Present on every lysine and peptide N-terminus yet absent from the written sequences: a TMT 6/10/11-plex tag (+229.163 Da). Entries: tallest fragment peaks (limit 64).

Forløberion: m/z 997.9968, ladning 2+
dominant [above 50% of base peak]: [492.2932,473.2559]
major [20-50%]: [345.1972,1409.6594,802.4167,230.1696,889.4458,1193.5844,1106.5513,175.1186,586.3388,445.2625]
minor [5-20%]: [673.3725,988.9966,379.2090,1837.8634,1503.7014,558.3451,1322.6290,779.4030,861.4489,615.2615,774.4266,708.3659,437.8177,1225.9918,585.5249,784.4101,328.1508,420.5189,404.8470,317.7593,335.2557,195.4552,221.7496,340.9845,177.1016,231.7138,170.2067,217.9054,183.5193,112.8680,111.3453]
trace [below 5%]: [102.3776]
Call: DQISESPTEATDIGFR
Confidence: very strong, 99%
Modified residues: only the fixed ones; Calculated monoisotopic mass: 1993.9796 Da; Precursor error: -0.3 ppm; Share of listed intensity explained: 79%; Bonds covered: 11 of 15; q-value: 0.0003; Source protein: protein-tyrosine-phosphatase (PTPN12, A0A8C0SYP1); Residues: 751-766; Taxon: Canis lupus
Marked peaks:
175.1186,y1
379.2090,y3
492.2932,y4
708.3659,y6
779.4030,y7
1106.5513,y10
1193.5844,y11
1322.6290,y12
1409.6594,y13
345.1972,b1
473.2559,b2
586.3388,b3
673.3725,b4
802.4167,b5
889.4458,b6
1503.7014,b12
784.4101,b5-H2O
445.2625,a2
558.3451,a3
861.4489,a6
988.9966,precursor-H2O^2+
328.1508,internal-PTE
615.2615,internal-PTEATD
230.1696,cleaved tag

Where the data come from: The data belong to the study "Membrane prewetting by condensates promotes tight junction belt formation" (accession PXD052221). Species: Canis lupus familiaris. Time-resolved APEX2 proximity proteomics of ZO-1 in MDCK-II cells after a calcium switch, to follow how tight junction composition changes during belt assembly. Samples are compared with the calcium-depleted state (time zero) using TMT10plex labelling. The sample: strain: MDCK-II. Digestion enzyme: trypsin. The instrument was Orbitrap Fusion Lumos.